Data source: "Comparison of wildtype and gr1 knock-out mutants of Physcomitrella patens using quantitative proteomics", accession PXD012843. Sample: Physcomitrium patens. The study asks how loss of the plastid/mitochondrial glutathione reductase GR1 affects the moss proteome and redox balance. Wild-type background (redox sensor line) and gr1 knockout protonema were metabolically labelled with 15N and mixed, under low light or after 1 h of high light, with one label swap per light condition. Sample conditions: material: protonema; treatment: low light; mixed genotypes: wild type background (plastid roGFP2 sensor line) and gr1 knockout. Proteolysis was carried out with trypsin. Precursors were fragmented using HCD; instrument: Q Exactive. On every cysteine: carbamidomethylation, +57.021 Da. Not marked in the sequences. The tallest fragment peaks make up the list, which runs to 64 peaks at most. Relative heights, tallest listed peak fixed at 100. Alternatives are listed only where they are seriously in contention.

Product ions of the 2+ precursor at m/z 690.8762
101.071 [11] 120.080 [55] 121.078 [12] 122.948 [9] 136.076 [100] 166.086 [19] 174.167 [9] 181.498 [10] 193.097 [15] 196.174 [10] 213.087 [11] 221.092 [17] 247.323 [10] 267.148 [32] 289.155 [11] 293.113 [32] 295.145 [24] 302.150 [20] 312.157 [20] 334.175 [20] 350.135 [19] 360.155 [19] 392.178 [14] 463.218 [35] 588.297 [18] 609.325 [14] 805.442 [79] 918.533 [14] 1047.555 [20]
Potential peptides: {"LGYEIPVDYLAK": 0.90}
Mods: none
Formula: C66H101N13O19
Mass error: +3.0 ppm
Intensity explained: 62%
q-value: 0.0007
Residues whose order the peaks leave open: L1-Y3, P6-V7, D8-K12
Peaks accounted for: 609.325 -> y(5), 805.442 -> y(7), 918.533 -> y(8), 1047.555 -> y(9), 334.175 -> b(3), 463.218 -> b(4), 193.097 -> int. GY-28, 221.092 -> int. GY, 293.113 -> int. YE, 312.157 -> int. PVD, 350.135 -> int. GYE, 392.178 -> int. DYL, 588.297 -> int. PVDYL, 136.076 -> imm Y